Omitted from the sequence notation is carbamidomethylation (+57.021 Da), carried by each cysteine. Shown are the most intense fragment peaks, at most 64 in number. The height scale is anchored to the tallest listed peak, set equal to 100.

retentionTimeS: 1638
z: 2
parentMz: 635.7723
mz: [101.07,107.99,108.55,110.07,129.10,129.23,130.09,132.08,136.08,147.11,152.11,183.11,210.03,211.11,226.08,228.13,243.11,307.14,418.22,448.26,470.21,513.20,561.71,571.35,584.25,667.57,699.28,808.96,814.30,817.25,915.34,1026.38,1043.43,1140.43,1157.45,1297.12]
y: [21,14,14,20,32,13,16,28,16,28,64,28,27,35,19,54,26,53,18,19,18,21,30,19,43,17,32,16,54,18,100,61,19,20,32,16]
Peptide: INQTDDNYCK
How sure: 99%
Modifications: only the fixed ones
Formula: C51H79N15O21S
Cleavages seen: 9 of 9
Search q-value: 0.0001
Assigned peaks:
Imm-Q 101.07
y_1-H2O+ 129.10
y_1-NH3+ 130.09
Imm-Y 136.08
y_1+ 147.11
b_2-NH3+ 211.11
b_2+ 228.13
internal NQ 243.11
y_2+ 307.14
y_3+ 470.21
y_8-H2O++ 513.20
y_4+ 584.25
y_5+ 699.28
y_6+ 814.30
y_7+ 915.34
y_8-NH3+ 1026.38
y_8+ 1043.43
y_9-NH3+ 1140.43
y_9+ 1157.45

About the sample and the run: Cleavage enzyme: trypsin. Data were collected with HCD fragmentation on Q Exactive.